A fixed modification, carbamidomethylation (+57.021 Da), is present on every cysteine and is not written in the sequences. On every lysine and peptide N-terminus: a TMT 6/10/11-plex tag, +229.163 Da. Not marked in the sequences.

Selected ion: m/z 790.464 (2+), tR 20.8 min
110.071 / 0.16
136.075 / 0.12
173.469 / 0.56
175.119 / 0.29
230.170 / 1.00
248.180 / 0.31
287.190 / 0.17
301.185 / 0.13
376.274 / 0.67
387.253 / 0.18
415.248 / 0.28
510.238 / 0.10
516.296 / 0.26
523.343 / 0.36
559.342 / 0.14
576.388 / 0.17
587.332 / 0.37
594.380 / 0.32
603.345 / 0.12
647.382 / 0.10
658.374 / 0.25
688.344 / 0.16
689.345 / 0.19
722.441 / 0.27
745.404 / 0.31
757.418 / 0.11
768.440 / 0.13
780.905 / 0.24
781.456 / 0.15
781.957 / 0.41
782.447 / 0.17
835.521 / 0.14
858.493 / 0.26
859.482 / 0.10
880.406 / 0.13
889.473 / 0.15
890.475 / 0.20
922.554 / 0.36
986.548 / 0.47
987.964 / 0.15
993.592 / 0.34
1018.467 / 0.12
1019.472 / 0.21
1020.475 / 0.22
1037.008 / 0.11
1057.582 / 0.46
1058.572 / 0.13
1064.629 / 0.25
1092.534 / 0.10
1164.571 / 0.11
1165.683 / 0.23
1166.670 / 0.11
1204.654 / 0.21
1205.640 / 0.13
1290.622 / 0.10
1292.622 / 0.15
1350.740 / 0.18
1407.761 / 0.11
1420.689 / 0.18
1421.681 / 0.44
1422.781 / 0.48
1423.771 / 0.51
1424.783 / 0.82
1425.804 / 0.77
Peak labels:
m/z 230.170: whole tag
m/z 287.190: b1
m/z 376.274: y1
m/z 387.253: a2
m/z 415.248: b2
m/z 516.296: b3
m/z 523.343: y2
m/z 559.342: a4
m/z 587.332: b4
m/z 594.380: y3
m/z 647.382: y10++
m/z 658.374: b5
m/z 722.441: y4
m/z 745.404: b6
m/z 781.456: precursor-H2O++
m/z 781.957: precursor-NH3++
m/z 835.521: y5
m/z 858.493: b7
m/z 922.554: y6
m/z 986.548: b8
m/z 993.592: y7
m/z 1057.582: b9
m/z 1064.629: y8
m/z 1165.683: y9
m/z 1204.654: b10
Best candidate: GQTAASLQAFK - 0.99
Modifications: only the fixed ones
Molecular formula: C65[13C]8H120N16[15N]2O20
Calculated mass: 1578.9135 Da
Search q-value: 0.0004
Organism: Chaetomium thermophilum
Neutral mass: 1578.913 Da
Residues whose order the peaks leave open: none

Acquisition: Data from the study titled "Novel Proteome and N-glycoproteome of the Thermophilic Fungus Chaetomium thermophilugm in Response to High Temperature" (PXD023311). Origin (species): Thermochaetoides thermophila. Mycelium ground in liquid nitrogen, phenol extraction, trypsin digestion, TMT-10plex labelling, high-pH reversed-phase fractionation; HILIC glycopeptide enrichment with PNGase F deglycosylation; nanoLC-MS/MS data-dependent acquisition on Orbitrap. Sample conditions: strain: CGMCC 3.17990; material: mycelium; medium: CCM medium; time: 3 days growth; temperature: 30, 50 and 55 °C mixed in one TMT set; fraction: 2. Protease for the digest: trypsin. Mass spectrometer Q Exactive Plus, fragmentation HCD.